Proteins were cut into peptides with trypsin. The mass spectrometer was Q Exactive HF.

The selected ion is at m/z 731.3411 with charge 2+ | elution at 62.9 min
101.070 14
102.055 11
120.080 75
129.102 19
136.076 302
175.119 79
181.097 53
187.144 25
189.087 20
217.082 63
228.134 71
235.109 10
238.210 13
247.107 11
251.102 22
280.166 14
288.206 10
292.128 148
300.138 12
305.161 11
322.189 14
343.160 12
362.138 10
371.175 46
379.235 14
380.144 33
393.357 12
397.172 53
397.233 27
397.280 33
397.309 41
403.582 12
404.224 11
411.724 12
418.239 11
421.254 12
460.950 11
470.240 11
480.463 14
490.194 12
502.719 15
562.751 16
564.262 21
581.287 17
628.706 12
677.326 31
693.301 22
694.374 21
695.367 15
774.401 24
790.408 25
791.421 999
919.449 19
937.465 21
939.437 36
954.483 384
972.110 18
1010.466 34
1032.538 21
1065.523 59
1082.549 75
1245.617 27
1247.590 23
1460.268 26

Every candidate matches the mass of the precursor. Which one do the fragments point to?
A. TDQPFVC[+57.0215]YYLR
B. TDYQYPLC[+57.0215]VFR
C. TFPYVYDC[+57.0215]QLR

B fits best. Ion matches (b and y): 4 for A, 11 for B and 2 for C.

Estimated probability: 0.99
Identified fragments:
- 175.119: y_1+
- 322.189: y_2+
- 421.254: y_3+
- 581.287: y_4+
- 694.374: y_5+
- 791.421: y_6+
- 954.483: y_7+
- 1082.549: y_8+
- 1245.617: y_9+
- 217.082: b_2+
- 380.144: b_3+
- 305.161: y_2-NH3+
- 404.224: y_3-NH3+
- 564.262: y_4-NH3+
- 774.401: y_6-NH3+
- 937.465: y_7-NH3+
- 1065.523: y_8-NH3+
- 362.138: b_3-H2O+
- 490.194: b_4-H2O+
- 189.087: a_2+
- 292.128: YQ internal
- 371.175: PLC[+57.0215] internal
- 470.240: PLC[+57.0215]V internal
- 101.070: Imm-Q
- 120.080: Imm-F
- 136.076: Imm-Y
Further peaks fit a co-eluting peptide: TTEVLEIPFEER, charge 2, m/z 731.87; its peaks: y_5+ 677.326, y_6+ 790.408, y_7+ 919.449, y_8+ 1032.538